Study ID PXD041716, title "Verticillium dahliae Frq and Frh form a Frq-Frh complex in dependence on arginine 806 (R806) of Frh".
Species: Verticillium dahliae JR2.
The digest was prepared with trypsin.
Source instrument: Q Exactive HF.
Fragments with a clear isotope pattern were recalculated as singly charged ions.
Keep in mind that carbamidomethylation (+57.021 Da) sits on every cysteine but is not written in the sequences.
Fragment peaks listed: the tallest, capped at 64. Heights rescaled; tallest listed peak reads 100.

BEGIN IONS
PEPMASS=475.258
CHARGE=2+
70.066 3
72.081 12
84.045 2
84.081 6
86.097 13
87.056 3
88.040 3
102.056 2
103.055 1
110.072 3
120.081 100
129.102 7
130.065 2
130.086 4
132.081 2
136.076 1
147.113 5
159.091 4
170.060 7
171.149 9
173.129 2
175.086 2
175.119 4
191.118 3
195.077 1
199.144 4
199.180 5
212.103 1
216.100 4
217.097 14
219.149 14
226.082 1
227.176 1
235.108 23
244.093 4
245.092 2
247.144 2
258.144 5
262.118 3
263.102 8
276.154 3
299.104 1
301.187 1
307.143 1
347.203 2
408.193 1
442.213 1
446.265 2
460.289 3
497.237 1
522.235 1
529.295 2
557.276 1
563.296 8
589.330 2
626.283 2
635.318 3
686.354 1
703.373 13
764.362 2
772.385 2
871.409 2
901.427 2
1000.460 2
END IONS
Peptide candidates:
  FVNELATR: secure, 99%
PTMs: none
Share of listed intensity explained: 50%
From protein: Fumarate reductase (BJF96_g720, A0A2J8E302)
Measured neutral mass: 948.501 Da
Peak labels: imm. V (72.081); imm. E-H2O (84.045); imm. L/I (86.097); imm. N (87.056); imm. E (102.056); imm. F (120.081); y1 (175.119); a2 (219.149); int(NE-H2O) (226.082); int(NE) (244.093); b2 (247.144); y3 (347.203); y4 (460.289); y5 (589.330); y6 (703.373)